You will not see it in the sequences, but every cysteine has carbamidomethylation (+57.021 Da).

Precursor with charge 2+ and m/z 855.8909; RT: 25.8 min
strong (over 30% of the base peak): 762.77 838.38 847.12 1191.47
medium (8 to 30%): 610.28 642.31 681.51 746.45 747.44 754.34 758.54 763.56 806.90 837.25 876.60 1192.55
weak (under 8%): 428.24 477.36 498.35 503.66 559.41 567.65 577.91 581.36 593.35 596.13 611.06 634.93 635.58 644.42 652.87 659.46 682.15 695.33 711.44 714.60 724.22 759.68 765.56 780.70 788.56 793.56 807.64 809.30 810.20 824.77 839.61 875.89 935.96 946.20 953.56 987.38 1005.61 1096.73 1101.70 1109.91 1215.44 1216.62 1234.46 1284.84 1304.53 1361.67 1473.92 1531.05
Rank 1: VSYGIGEEEHDQEGR[+6.0201]
Confidence: 99%
Calculated mass: 1709.7588 Da
Explained intensity: 44%
Cleavages seen: 9 of 14
Protein match: DNA repair nuclease/redox regulator APEX1 (Apex1, P28352)
Position in protein: 141-155
Taxon: Mus musculus
Observed mass: 1709.767 Da
Identified fragments:
m/z 762.77: y13++
m/z 847.12: parent-H2O++
m/z 1191.47: y10
m/z 681.51: y12++
m/z 747.44: y6
m/z 1192.55: y10 M+1
m/z 610.28: y5
m/z 876.60: y7
m/z 1005.61: y8
m/z 1216.62: b11
m/z 477.36: y4-H2O
m/z 559.41: b6-H2O
m/z 1361.67: y12
m/z 1304.53: y11
m/z 1101.70: b10
m/z 593.35: y5-NH3
m/z 652.87: y11++

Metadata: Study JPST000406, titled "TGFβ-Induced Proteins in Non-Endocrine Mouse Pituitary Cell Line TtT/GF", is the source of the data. Species sampled: Mus musculus. Recorded for this sample: strain: TtT/GF; material: cultured cells; silac mix: vehicle (light) and TGFβ (heavy); fraction: fraction 3. The proteins had been digested by trypsin. Acquired on LTQ Orbitrap. MS2 resolution: low (0.5 m/z tolerance).